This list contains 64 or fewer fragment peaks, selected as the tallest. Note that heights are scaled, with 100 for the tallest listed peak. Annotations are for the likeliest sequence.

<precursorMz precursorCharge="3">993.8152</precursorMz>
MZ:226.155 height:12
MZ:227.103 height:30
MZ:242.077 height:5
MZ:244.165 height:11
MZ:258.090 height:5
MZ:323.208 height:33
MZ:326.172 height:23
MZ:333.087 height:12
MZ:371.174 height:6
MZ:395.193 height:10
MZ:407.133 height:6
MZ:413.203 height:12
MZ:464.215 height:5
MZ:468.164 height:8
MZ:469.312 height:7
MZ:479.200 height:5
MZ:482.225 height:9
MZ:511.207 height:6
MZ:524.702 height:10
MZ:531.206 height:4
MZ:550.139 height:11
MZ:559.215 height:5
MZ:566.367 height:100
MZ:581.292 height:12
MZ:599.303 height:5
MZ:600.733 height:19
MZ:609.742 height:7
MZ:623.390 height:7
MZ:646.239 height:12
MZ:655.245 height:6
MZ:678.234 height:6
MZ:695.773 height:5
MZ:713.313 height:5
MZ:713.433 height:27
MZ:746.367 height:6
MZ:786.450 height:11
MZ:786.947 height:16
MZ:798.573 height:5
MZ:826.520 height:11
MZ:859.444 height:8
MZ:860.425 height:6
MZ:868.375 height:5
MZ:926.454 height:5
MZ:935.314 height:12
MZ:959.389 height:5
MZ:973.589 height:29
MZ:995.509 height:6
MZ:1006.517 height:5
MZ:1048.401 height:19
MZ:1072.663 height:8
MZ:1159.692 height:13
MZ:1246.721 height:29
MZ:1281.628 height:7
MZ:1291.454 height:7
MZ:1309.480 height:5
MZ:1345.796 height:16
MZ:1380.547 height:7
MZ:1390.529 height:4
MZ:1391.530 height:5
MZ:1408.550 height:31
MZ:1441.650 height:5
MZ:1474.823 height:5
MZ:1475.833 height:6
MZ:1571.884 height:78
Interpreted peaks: y2-H2O+ = 226.155, int. PE = 227.103, y2+ = 244.165, int. PC[+57.0215] = 258.090, int. PPK = 323.208, int. VPE = 326.172, b2+ = 333.087, int. PC[+57.0215]I = 371.174, int. PEVS = 413.203, b7++ = 468.164, y4+ = 469.312, b8++ = 524.702, int. PC[+57.0215]IC[+57.0215] = 531.206, b4+ = 550.139, y5+ = 566.367, int. PEVSSV = 599.303, b10-H2O++ = 646.239, b10++ = 655.245, b5+ = 678.234, b11-H2O++ = 695.773, y6+ = 713.433, y14++ = 786.450, y14++ isotope = 786.947, y7+ = 826.520, b7+ = 935.314, y8+ = 973.589, b8+ = 1048.401, y9+ = 1072.663, y10+ = 1159.692, y11+ = 1246.721, b10-H2O+ = 1291.454, b10+ = 1309.480, y12+ = 1345.796, a11+ = 1380.547, b11-H2O+ = 1390.529, b11-NH3+ = 1391.530, b11+ = 1408.550, y13+ = 1474.823, y13+ isotope = 1475.833, y14+ = 1571.884
Possible peptides:
1. [+57.0215]-DC[+57.0215]GC[+57.0215]KPC[+57.0215]IC[+57.0215]TVPEVSSVFIFPPKPK (65%)
2. D[+57.0215]C[+57.0215]GC[+57.0215]KPC[+57.0215]IC[+57.0215]TVPEVSSVFIFPPKPK (20%)
The site of the modification is ambiguous.

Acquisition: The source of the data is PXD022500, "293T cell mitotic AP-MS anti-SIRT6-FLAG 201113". Sampled organism(s): Homo sapiens. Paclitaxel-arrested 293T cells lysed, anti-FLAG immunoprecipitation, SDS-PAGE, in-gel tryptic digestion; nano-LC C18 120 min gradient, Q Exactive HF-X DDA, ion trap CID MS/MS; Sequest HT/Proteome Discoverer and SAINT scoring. The sample: strain: HEK293T; material: cells; treatment: paclitaxel (mitotic arrest); time: mitosis; medium: DMEM with 10% fetal bovine serum; extract: anti-FLAG immunoprecipitation, in-gel digest. The enzyme used for digestion was trypsin. The data were collected using HCD fragmentation.